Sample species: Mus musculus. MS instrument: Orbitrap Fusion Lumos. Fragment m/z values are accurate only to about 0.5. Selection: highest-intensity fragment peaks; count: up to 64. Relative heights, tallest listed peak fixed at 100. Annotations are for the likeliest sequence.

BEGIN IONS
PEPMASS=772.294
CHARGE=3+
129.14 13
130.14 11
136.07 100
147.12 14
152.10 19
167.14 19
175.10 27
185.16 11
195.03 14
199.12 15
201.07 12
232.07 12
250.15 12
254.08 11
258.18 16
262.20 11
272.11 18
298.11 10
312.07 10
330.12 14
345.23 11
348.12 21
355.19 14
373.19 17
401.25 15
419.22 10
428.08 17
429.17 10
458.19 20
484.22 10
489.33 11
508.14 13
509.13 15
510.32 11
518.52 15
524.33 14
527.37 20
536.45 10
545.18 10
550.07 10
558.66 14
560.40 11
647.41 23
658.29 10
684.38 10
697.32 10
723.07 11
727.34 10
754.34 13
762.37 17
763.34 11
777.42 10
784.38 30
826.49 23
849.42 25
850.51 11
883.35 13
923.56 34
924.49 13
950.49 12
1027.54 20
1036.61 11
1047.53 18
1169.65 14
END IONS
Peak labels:
mz,ion
175.10,y1
152.10,y2++
489.33,y4
560.40,y5
647.41,y6
762.37,y7
849.42,y8
950.49,y9
1047.53,y10
777.42,b15++
201.07,b2-H3PO4
298.11,b3-H3PO4
509.13,b4-H2O
658.29,b7-H3PO4
850.51,y8 iso1
Candidate peptides:
1) MS(+79.97)PMGTASGSNS(+79.97)PTSDSASVQR (0.55)
2) MSPMGTASGS(+79.97)NS(+79.97)PTSDSASVQR (0.20)
3) MS(+79.97)PMGTAS(+79.97)GSNSPTSDSASVQR (0.05)
4) MS(+79.97)PMGTASGS(+79.97)NSPTSDSASVQR (0.05)
The fragments leave the site open.
Source protein: AN1-type zinc finger protein 5 (Zfand5, O88878); Location: 47-68; Neutral mass: 2313.860 Da